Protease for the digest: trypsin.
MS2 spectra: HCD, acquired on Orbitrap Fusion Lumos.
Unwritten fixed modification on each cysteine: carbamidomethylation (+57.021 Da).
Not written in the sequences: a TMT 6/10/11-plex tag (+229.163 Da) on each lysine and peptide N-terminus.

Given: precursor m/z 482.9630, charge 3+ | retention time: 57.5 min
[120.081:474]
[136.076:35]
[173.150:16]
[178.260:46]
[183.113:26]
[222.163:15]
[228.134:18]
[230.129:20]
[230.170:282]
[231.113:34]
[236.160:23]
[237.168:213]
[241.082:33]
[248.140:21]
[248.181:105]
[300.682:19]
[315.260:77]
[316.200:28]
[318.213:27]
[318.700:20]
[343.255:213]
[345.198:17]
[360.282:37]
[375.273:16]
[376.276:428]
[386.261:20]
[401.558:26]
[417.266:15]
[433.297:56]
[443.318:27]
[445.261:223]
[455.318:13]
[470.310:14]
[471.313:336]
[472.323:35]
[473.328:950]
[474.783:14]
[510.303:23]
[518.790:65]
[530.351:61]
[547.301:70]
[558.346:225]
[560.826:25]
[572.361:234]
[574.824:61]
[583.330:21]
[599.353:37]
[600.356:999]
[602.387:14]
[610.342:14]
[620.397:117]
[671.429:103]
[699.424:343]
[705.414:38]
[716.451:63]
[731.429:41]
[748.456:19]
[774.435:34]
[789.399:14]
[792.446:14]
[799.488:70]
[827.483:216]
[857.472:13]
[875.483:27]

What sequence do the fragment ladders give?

The precursor ion at m/z 482.9630 carries charge 3+, so its neutral mass is 1445.867 Da.

y ions, from the C-terminus, starting at water plus a proton (19.018):
y1 376.276: +357.258 = K(+229.16)
y2 473.328: +97.052 = P
y3 620.397: +147.069 = F
y4 748.456: +128.059 = Q
Interval from the last y ion to the full peptide (MH+): 698.42 = an unresolved gap

b ladder from the N-terminus, baseline proton = 1.007:
b1 343.255: +342.248 = L/I with the terminal +229.16
b2 471.313: +128.058 = Q
b3 600.356: +129.043 = E
b4 699.424: +99.068 = V
b5 827.483: +128.059 = Q
From the end of the b ladder to the whole peptide (MH+, less water): 601.38 = an unresolved gap

The sequence assigned to this spectrum is IQEVQFPK, and its computed mass is 1445.865 Da. The mass differences alone cannot distinguish L from I.

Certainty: very high
Fragment matches:
b3: 600.36
y2: 473.33
F immonium: 120.08
y1: 376.28
b4: 699.42
b2: 471.31
tag ion: 230.17
a3: 572.36
b5: 827.48
y2^2+: 237.17
b1: 343.26
y3: 620.40
a4: 671.43
a1: 315.26
a5: 799.49
y4-NH3: 731.43
a2: 443.32
b3-NH3: 583.33
y4: 748.46
internal VQ: 228.13
y3-H2O: 602.39
y2-H2O: 455.32